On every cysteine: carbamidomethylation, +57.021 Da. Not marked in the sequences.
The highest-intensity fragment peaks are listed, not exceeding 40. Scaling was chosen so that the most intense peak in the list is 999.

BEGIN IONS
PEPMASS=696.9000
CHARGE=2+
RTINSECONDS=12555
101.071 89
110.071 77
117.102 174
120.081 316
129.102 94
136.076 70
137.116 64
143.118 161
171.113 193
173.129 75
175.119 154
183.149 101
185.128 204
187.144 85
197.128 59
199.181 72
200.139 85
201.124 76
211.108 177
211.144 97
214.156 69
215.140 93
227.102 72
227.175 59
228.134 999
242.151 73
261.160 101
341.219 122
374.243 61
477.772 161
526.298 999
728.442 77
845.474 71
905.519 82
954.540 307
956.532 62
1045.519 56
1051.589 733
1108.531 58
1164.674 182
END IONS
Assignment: VQLPPEIQLAQR isolated at M+1
Match confidence: 0.90
Alternative assignments: n/a
Mods: none
Formula: C62H106N18O18
Calculated mass: 1390.7932 Da
Share of listed intensity explained: 69%
Cleavages seen: 5 of 11
Species: Homo sapiens
Measured neutral mass: 1391.785 Da (M+1 peak)
Labelled peaks: 175.119 (y1), 728.442 (y6), 954.540 (y8), 477.772 (y8^2+), 1051.589 (y9), 526.298 (y9^2+), 1164.674 (y10), 228.134 (b2), 341.219 (b3), 211.108 (b2-17), 200.139 (a2), 183.149 (internal-LP-28), 185.128 (internal-LA), 211.144 (internal-LP), 214.156 (internal-QL-28), 227.102 (internal-PE), 242.151 (internal-QL), 101.071 (imm Q)

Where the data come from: Taxonomy: Homo sapiens. Experimental condition: material: formalin-fixed paraffin-embedded tumor tissue; clinical group: diffuse large B-cell lymphoma; mixed: patient tumor and super-SILAC cell line standard; extract: tryptic peptides, strong anion exchange fractionation. Digestion was done with trypsin. Fragmentation | HCD.